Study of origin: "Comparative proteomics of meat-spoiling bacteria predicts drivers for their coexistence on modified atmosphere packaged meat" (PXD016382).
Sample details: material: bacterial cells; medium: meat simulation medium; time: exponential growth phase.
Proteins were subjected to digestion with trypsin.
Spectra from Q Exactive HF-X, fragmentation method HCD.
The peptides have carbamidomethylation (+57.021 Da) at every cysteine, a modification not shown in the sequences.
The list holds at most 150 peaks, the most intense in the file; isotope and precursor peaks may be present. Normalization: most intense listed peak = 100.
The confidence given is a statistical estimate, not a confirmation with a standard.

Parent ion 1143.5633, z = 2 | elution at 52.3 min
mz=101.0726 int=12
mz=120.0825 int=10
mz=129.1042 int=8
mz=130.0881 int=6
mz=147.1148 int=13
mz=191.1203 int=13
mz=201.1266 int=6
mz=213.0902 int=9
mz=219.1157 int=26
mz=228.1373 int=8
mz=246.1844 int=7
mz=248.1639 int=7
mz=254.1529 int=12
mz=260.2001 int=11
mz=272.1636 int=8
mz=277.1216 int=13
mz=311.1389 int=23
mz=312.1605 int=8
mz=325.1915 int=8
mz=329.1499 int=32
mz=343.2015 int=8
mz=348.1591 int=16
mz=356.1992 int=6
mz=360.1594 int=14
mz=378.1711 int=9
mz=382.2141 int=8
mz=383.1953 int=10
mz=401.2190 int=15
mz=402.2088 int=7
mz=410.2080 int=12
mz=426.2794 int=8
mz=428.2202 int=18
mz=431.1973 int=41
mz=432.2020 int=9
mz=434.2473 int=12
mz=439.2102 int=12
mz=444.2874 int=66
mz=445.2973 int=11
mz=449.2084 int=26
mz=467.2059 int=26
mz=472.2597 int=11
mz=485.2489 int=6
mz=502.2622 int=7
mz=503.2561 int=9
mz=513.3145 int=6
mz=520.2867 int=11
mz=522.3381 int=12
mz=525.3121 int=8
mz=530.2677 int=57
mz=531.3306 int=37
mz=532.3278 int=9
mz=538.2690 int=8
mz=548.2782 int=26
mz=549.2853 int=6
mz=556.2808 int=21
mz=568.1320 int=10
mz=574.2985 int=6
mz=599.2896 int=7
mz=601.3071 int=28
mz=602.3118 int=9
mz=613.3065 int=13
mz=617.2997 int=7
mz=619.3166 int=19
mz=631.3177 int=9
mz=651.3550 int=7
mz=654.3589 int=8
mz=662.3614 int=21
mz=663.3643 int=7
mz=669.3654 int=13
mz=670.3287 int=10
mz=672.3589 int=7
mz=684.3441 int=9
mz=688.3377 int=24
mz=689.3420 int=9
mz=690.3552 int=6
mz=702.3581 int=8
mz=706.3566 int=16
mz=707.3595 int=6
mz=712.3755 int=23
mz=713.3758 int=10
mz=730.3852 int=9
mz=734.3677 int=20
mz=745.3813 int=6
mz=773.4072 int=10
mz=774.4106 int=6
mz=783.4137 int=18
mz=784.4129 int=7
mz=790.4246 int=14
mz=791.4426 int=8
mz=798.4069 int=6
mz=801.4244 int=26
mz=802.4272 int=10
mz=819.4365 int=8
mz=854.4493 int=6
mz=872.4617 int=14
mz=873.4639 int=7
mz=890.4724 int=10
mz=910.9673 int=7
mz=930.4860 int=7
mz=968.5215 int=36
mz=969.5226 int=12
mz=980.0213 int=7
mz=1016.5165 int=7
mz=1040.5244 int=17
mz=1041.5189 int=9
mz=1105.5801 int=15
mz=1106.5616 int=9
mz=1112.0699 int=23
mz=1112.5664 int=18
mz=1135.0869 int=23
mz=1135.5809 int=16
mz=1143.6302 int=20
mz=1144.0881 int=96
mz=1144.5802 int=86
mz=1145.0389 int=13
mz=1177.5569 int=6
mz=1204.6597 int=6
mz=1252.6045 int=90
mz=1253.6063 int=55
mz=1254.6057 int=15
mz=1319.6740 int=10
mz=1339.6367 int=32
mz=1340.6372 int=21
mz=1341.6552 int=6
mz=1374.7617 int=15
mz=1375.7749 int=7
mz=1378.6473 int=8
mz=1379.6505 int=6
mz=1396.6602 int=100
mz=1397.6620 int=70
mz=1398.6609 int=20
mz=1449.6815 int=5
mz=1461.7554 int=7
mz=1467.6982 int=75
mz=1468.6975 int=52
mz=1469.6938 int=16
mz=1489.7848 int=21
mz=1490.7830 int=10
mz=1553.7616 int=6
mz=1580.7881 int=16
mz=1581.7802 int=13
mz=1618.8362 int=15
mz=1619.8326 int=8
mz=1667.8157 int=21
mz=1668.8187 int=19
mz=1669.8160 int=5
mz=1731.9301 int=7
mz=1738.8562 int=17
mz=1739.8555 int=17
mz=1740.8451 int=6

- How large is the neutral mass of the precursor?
  2285.112 Da; that is (m/z − 1.00728) times 2.

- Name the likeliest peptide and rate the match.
  1. AFETVASLAGSPDSYQMSPTVK (99%)

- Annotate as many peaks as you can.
  147.1148 y1
246.1844 y2
444.2874 y4
662.3614 y6
790.4246 y7
1040.5244 y9
1252.6045 y11
1339.6367 y12
670.3287 y12^2
1396.6602 y13
1467.6982 y14
1580.7881 y15
1667.8157 y16
1738.8562 y17
219.1157 b2
348.1591 b3
449.2084 b4
548.2782 b5
619.3166 b6
706.3566 b7
819.4365 b8
890.4724 b9
129.1042 y1-H2O
130.0881 y1-NH3
426.2794 y4-H2O
513.3145 y5-H2O
1378.6473 y13-H2O
1449.6815 y14-H2O
431.1973 b4-H2O
530.2677 b5-H2O
601.3071 b6-H2O
688.3377 b7-H2O
801.4244 b8-H2O
872.4617 b9-H2O
1016.5165 b11-H2O
191.1203 a2
520.2867 a5
791.4426 a8
201.1266 TV internal
213.0902 PD internal
254.1529 TVA-H2O internal
272.1636 TVA internal
277.1216 FE internal
343.2015 ASLA internal
360.1594 FET-H2O internal
378.1711 FET internal
101.0726 Imm-Q
120.0825 Imm-F
432.2020 b4-H2O M+1
549.2853 b5 M+1
602.3118 b6-H2O M+1
663.3643 y6 M+1
689.3420 b7-H2O M+1
707.3595 b7 M+1
802.4272 b8-H2O M+1
873.4639 b9-H2O M+1
1041.5189 y9 M+1
1253.6063 y11 M+1
1254.6057 y11 M+2
1340.6372 y12 M+1
1379.6505 y13-H2O M+1
1397.6620 y13 M+1
1398.6609 y13 M+2
1468.6975 y14 M+1
1469.6938 y14 M+2
1581.7802 y15 M+1
1668.8187 y16 M+1
1669.8160 y16 M+2
1739.8555 y17 M+1
1740.8451 y17 M+2
Probable co-eluting peptide: EAQVQIENGLVHPAYDYVLK (2+, m/z 1143.61): y2 260.2001, b3 329.1499, b4 428.2202, y4 522.3381, b5 556.2808, b6 669.3654, b7 798.4069, y8 968.5215, y9 1105.5801, y10 1204.6597, y12 1374.7617